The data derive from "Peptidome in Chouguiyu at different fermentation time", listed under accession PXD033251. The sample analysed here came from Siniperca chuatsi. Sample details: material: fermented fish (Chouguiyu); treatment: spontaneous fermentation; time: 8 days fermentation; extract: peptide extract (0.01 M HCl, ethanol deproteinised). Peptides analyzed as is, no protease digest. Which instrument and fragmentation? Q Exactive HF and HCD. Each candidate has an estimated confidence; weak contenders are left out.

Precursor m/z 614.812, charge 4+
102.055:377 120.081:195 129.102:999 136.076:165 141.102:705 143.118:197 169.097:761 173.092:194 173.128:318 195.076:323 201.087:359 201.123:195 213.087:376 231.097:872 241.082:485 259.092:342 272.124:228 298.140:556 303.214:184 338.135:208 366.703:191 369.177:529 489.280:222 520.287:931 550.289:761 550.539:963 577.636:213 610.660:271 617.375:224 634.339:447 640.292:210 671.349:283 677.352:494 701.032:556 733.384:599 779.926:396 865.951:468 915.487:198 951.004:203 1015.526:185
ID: EEPAEAVGDWRKNIEDKADRK (firm)
Modifications: none
Calculated mass: 2455.2092 Da
Matched intensity: 86%
From protein: Troponin I (B9VJM2)
Residues: 145-165
Order not shown by the fragments: G8-D9, W10-E15, A18-D19, R20-K21
Matched peaks: a1 102.055, y1-H2O 129.102, PA-CO internal 141.102, PA internal 169.097, AE-CO internal 173.092, AE internal 201.087, a2 231.097, b2-H2O 241.082, b2 259.092, AEA internal 272.124, EPA internal 298.140, y2 303.214, b3-H2O 338.135, y6(2+) 366.703, PAEA internal 369.177, y4 489.280, y12(3+) 520.287, y19(4+) 550.289, y19(4+) iso1 550.539, y14(3+) 577.636, y15(3+) 610.660, y5 617.375, y16(3+) 634.339, y17(3+) 677.352, y18(3+) 701.032, y19(3+) 733.384, y12(2+) 779.926, y14(2+) 865.951, y15(2+) 915.487, y16(2+) 951.004, y17(2+) 1015.526